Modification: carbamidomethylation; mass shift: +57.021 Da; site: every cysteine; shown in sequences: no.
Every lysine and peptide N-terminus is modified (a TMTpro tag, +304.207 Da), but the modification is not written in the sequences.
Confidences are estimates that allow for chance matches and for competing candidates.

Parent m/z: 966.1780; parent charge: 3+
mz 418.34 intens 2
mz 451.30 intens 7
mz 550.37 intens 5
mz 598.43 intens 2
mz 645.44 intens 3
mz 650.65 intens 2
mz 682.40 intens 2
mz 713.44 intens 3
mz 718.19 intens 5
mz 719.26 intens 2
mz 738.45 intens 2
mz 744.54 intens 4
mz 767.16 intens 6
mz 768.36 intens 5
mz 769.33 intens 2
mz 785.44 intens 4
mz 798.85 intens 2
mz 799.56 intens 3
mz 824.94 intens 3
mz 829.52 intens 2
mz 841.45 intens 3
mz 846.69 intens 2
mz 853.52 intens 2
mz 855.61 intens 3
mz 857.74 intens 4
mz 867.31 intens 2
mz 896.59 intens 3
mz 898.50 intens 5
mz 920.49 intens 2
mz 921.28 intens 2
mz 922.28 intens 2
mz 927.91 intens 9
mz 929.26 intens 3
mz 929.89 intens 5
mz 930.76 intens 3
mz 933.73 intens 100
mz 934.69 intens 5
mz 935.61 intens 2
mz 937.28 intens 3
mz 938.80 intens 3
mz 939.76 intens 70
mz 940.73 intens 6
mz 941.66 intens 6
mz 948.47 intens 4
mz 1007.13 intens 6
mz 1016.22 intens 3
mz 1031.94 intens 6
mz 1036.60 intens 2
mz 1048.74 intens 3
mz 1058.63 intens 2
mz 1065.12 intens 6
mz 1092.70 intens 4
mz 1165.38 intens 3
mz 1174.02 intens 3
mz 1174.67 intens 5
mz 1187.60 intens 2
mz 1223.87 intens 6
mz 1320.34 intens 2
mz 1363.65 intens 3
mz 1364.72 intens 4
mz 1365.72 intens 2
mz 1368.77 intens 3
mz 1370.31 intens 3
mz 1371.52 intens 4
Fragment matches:
451.30 y1 +K
550.37 y2 +V
713.44 y3 +Y
841.45 y5 +GA
898.50 y6 +G
1058.63 y7 +C
1187.60 y8 +E
418.34 b1 +I
645.44 b3 +VQ
1036.60 b6 +YEV
Candidate: IVQYEVNFQNGIECGGAYVK
Confidence in the match: 90%
Elemental formula: C118[13C]14H204N28[15N]4O38S; Theoretical neutral mass: 2895.5086 Da; Precursor error: +1.2 ppm; Explained intensity: 9%; Cleavages seen: 10 of 19; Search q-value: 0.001; Protein: Calnexin (CANX, P27824); Protein's organism: Homo sapiens; Measured neutral mass: 2895.512 Da; Residues the ladder does not order: V2-Q3, Y4-V6, N7-I12, G16-A17

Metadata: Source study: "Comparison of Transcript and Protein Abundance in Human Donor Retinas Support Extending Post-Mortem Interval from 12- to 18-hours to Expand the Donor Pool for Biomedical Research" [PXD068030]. The sample comes from Homo sapiens. Recorded for this sample: material: retina (macular punch inferior to fovea); mixed in multiplex: post-mortem interval 12 h and 18 h, 7 donors; fraction: high pH fraction 29% acetonitrile. Proteins were cut into peptides with trypsin. MS/MS on Orbitrap Eclipse, fragmentation by CID. Fragments were measured at unit resolution, so match them within 0.5 m/z.